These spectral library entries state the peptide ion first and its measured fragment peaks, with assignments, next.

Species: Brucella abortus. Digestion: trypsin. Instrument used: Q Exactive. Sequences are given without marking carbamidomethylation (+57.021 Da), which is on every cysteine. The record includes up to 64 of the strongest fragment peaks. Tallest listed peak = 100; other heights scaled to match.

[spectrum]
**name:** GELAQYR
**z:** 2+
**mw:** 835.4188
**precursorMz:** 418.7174
124.040(8.1)
136.076(1.4) [Y immonium]
141.066(28.3)
142.050(1.8)
157.134(7.8) [internal-LA-CO]
158.093(5.7) [y1-NH3]
159.076(41.9) [a2]
170.045(1.6)
175.119(17.5) [y1]
185.129(4.9) [internal-LA]
187.072(35.2) [b2]
197.129(2.0)
200.104(4.6) [internal-AQ]
210.994(4.1)
215.139(2.0)
237.123(1.5)
272.161(1.2) [a3]
282.145(1.4) [b3-H2O]
300.156(5.4) [b3]
313.187(2.1) [internal-LAQ]
321.157(10.5) [y2-NH3]
338.184(15.7) [y2]
431.206(1.8)
448.234(3.7) [y3-H2O]
449.214(7.5) [y3-NH3]
466.242(38.5) [y3]
476.252(1.2) [internal-LAQY]
503.219(1.3)
520.251(6.6) [y4-NH3]
537.279(100.0) [y4]
633.335(1.9) [y5-NH3]
650.364(74.6) [y5]
Estimated probability: 0.99

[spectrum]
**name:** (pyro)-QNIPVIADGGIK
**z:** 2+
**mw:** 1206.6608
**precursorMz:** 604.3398
120.081(10.9)
129.103(7.4) [y1-H2O]
131.082(6.6)
136.076(9.5)
141.066(8.1)
143.118(11.0)
147.110(8.7)
169.134(49.9)
173.127(30.1)
175.119(18.4)
183.114(11.9)
197.129(23.5)
199.072(6.6)
201.120(22.9)
215.140(8.6)
217.083(7.0)
226.083(6.9) [b2]
240.135(48.7)
244.130(8.4)
249.160(5.7)
254.151(8.8)
258.145(23.6)
270.110(14.2)
272.163(7.5)
288.121(5.8)
294.146(6.9)
305.161(3.4)
311.171(12.1) [a3]
322.188(3.4)
339.168(5.8) [b3]
341.183(11.5)
343.235(15.0)
344.199(5.1)
359.192(9.3)
361.199(9.0)
374.240(16.7) [y4]
419.204(7.6)
435.260(15.6) [y9++]
436.226(16.6)
440.252(6.1)
475.241(17.1)
489.268(10.1) [y5]
560.306(29.6) [y6]
565.276(15.1)
588.330(24.0)
636.308(78.0)
673.390(64.6) [y7]
688.396(6.5)
735.386(93.8)
772.459(20.4) [y8]
792.400(6.3)
801.471(5.2)
836.427(100.0)
850.420(44.0)
869.513(41.2) [y9]
921.461(40.8)
930.531(5.9)
949.505(9.5)
950.520(5.8)
988.525(5.0)
1006.532(42.5)
1032.487(5.5)
1050.500(17.3)
1093.569(32.2)
Estimated probability: 0.99

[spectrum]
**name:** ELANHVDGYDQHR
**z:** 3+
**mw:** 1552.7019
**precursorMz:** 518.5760
129.079(4.0)
136.075(44.9) [Y immonium]
141.066(4.9)
149.045(16.8)
152.057(2.3)
167.056(20.9)
175.119(27.8) [y1]
176.099(6.2)
193.097(6.0)
197.129(27.3)
209.141(7.6) [internal-HV-CO]
211.545(9.9)
212.109(14.6) [y3-NH3++]
215.140(26.2) [a2]
223.063(2.3)
225.090(10.2)
235.083(5.7)
237.135(6.6) [internal-HV]
239.095(8.9)
242.078(4.4)
243.135(1.9) [b2]
249.099(2.3)
252.110(8.8) [internal-NH]
260.107(4.4)
278.134(2.7) [y4++]
281.052(10.8)
299.062(100.0)
305.137(5.6)
306.119(6.5)
312.178(15.2) [y2]
323.147(15.0) [internal-ANH]
344.977(20.2)
359.029(14.3)
359.668(4.0) [y5++]
388.178(6.2) [y6++]
405.195(2.4)
415.038(21.8)
422.221(5.8)
423.210(11.2) [y3-NH3]
440.237(29.7) [y3]
495.228(5.4) [y8++]
502.241(4.3)
506.895(3.7)
537.246(5.8)
538.237(5.6) [y4-NH3]
546.299(2.2)
547.260(12.9) [b5-H2O]
555.265(32.7) [y4]
563.755(12.7) [y9++]
594.262(2.0)
646.333(6.1) [b6-H2O]
647.778(2.5) [y11-NH3++]
656.296(6.8) [y11++]
661.325(7.8)
662.328(10.3)
663.342(2.0)
718.335(3.8)
761.362(8.5) [b7-H2O]
775.345(19.5) [y6]
801.350(5.4)
818.382(18.4) [b8-H2O]
873.348(2.6) [y7-NH3]
890.376(34.2) [y7]
989.445(18.6) [y8]
Estimated probability: 0.99